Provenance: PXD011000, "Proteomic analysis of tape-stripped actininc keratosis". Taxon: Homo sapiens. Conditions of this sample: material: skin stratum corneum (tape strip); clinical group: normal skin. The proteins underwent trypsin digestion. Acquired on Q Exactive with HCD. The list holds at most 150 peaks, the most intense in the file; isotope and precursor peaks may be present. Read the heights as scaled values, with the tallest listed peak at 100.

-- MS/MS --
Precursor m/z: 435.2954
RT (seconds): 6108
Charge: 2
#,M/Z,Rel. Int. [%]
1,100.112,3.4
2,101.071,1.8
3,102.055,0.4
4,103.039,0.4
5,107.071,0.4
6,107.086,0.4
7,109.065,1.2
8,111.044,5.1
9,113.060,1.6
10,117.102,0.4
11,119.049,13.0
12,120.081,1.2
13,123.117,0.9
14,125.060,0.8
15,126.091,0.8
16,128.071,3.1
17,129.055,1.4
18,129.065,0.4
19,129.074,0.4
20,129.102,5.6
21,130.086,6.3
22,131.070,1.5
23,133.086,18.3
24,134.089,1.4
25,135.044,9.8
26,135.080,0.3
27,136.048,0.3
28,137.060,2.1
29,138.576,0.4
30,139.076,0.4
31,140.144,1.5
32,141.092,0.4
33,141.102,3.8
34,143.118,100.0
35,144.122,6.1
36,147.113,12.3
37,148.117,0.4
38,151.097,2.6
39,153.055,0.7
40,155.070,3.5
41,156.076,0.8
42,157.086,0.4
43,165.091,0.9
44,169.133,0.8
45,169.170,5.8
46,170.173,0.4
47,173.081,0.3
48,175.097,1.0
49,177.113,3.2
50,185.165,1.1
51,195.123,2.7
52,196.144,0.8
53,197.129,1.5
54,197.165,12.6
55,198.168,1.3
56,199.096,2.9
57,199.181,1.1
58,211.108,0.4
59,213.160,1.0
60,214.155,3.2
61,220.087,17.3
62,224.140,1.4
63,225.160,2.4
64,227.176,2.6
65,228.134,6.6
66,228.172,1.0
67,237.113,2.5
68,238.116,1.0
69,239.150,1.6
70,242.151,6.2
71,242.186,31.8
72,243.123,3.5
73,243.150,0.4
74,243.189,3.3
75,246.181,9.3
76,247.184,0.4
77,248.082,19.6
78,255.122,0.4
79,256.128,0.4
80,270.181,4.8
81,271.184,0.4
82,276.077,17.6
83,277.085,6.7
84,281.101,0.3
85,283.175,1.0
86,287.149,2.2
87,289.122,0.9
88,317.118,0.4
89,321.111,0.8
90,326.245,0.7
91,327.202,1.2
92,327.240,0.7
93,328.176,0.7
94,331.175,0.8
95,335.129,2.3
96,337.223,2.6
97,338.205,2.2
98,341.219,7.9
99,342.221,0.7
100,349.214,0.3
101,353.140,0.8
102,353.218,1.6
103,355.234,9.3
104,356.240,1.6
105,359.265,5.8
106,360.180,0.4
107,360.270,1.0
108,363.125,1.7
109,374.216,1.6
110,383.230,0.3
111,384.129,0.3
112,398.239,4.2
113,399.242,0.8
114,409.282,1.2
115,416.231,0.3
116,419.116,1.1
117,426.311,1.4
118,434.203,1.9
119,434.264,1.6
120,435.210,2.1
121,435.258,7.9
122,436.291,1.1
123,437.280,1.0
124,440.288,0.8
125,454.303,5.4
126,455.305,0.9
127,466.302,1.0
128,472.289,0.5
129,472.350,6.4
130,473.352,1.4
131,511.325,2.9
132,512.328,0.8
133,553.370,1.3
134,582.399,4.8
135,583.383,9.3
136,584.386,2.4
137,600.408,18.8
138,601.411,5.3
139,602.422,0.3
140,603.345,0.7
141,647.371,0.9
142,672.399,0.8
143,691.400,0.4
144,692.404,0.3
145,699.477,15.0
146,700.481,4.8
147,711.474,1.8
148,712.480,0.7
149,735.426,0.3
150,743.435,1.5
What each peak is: a1+ = 143.12, a2+ = 242.19, y5+ = 600.41, y6+ = 699.48, y1+ = 147.11, y5-NH3+ = 583.38, y2+ = 246.18, QLL internal = 355.23, VQL internal = 341.22, VQ internal = 228.13, y4+ = 472.35, y1-NH3+ = 130.09, QL internal = 242.15, a1+ 13C = 144.12, y3+ = 359.27, y1-H2O+ = 129.10, VQLL internal = 454.30, y5+ 13C = 601.41, b2+ = 270.18, y6+ 13C = 700.48, b3+ = 398.24, a2+ 13C = 243.19, QL-CO internal = 214.16, b4+ = 511.33, LL internal = 227.18, y5-NH3+ 13C = 584.39, imm Q = 101.07, QLL internal 13C = 356.24, y4+ 13C = 473.35, LL-CO internal = 199.18, LV-CO internal = 185.17, y2-H2O+ = 228.17, y3+ 13C = 360.27, LV internal = 213.16, VQLL internal 13C = 455.31, b3+ 13C = 399.24, b4+ 13C = 512.33, LLV internal = 326.25, VQL internal 13C = 342.22, b2+ 13C = 271.18, y2+ 13C = 247.18, y1+ 13C = 148.12
Candidate sequences:
1. [+57.0215]-LVQLLVK (85%)
Modifications: carbamidomethylation on the N-terminus
Monoisotopic mass: 868.5746 Da
Backbone bonds with an ion: 6 of 6
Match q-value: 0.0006
From protein: Junction plakoglobin (JUP, P14923)
Position in protein: 527-533
Species: Homo sapiens
Measured neutral mass: 868.576 Da
Order not shown by the fragments: none